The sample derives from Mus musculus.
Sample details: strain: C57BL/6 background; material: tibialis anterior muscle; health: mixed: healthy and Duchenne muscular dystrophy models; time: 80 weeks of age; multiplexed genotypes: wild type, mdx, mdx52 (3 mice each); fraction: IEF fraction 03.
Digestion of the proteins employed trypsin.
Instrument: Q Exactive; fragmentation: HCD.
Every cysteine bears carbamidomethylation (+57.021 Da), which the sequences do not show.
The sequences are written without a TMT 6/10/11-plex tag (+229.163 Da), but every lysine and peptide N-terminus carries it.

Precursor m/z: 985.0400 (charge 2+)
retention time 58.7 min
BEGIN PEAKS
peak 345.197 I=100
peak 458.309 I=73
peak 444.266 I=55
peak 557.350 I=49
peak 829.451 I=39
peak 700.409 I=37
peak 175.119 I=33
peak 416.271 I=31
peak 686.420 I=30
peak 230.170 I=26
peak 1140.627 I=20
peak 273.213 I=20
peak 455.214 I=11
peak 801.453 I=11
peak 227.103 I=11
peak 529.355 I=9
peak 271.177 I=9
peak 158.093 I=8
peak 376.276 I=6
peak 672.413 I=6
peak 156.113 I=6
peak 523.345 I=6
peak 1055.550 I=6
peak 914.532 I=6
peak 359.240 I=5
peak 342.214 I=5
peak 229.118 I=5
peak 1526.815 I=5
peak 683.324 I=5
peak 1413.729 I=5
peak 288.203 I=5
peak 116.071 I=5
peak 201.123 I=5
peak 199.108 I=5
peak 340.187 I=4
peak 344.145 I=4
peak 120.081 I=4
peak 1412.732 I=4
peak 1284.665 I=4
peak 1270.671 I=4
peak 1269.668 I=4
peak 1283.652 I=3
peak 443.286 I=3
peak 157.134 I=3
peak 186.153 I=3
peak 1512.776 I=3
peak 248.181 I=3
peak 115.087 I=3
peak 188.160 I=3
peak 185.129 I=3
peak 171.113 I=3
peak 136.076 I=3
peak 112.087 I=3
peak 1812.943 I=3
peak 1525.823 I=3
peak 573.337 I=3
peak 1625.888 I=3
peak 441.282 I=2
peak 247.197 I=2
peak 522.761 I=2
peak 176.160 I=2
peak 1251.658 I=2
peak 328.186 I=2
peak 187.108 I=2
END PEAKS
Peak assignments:
- y1, 175.119
- y2, 288.203
- y3, 359.240
- y4, 458.309
- y5, 573.337
- y6, 686.420
- y7, 801.453
- y8, 914.532
- y10, 1140.627
- y11, 1269.668
- y12, 1412.732
- y13, 1525.823
- b1, 345.197
- b2, 444.266
- b3, 557.350
- b4, 700.409
- b5, 829.451
- b7, 1055.550
- b9, 1283.652
- y1-NH3, 158.093
- y2-NH3, 271.177
- y3-NH3, 342.214
- y4-NH3, 441.282
- y11-H2O, 1251.658
- a2, 416.271
- a3, 529.355
- a4, 672.413
- int(AL-CO), 157.134
- int(VA), 171.113
- int(AL), 185.129
- int(EP-CO), 199.108
- int(ID-CO), 201.123
- int(EP), 227.103
- int(ID), 229.118
- int(LDV), 328.186
- int(PEI), 340.187
- int(DLD), 344.145
- int(PEID), 455.214
- int(PEIDLD), 683.324
- R-NH3 immonium, 112.087
- intact tag, 230.170
- y11+i, 1270.671
- b9+i, 1284.665
- y12+i, 1413.729
- y13+i, 1526.815
Best candidate: DVLE[Methyl]EPEIDLDVALR - probable, 90%
Monoisotopic mass: 1968.0618 Da; Precursor mass error: +1.8 ppm; From protein: Titin (Ttn, A2ASS6); Taxon: Mus musculus; Order not shown by the fragments: P6-E7